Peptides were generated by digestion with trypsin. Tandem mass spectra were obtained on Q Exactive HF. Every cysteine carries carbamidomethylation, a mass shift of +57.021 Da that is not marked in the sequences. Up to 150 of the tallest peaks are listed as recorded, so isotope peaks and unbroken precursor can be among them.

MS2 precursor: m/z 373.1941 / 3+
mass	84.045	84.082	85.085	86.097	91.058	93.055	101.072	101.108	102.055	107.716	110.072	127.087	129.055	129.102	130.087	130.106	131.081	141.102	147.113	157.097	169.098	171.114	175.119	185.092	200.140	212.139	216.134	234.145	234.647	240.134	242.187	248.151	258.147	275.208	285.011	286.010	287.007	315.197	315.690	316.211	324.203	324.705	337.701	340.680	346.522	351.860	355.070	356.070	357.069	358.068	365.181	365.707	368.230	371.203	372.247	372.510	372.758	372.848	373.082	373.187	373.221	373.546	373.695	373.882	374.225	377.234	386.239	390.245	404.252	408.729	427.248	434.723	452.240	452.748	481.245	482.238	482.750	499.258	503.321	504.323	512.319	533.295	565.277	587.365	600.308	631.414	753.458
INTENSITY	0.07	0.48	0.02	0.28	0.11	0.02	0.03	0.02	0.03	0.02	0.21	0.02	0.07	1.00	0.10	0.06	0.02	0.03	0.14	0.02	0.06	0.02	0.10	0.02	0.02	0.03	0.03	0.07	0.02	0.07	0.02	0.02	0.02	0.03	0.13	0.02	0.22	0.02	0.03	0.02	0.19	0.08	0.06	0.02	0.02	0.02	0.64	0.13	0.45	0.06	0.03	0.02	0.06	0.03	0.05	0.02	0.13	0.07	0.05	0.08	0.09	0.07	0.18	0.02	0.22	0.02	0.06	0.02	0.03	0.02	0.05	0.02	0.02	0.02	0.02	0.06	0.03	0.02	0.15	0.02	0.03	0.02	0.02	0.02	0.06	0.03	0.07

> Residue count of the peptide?
9 residues.

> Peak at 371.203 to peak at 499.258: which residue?
It works out to 128.055, which fits glutamine (Q) (residue mass 128.059).

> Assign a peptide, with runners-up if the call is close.
KM(ox)EITQHSK (probable, 95%)

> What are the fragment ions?
84.045 = immonium E-H2O, 84.082 = immonium K-NH3, 85.085 = immonium K-NH3 isotope, 86.097 = immonium L/I, 101.072 = immonium Q, 101.108 = a(1), 102.055 = immonium E, 110.072 = immonium H, 129.102 = y(1)-H2O, 130.087 = y(1)-NH3, 130.106 = y(1)-H2O isotope, 147.113 = y(1), 212.139 = b(2)-CH4SO, 216.134 = y(2)-H2O, 234.145 = y(2), 351.860 = parent-CH4SO+++, 365.181 = b(6)-H2O++, 371.203 = y(3), 481.245 = y(4)-H2O, 482.238 = y(4)-NH3, 499.258 = y(4), 600.308 = y(5)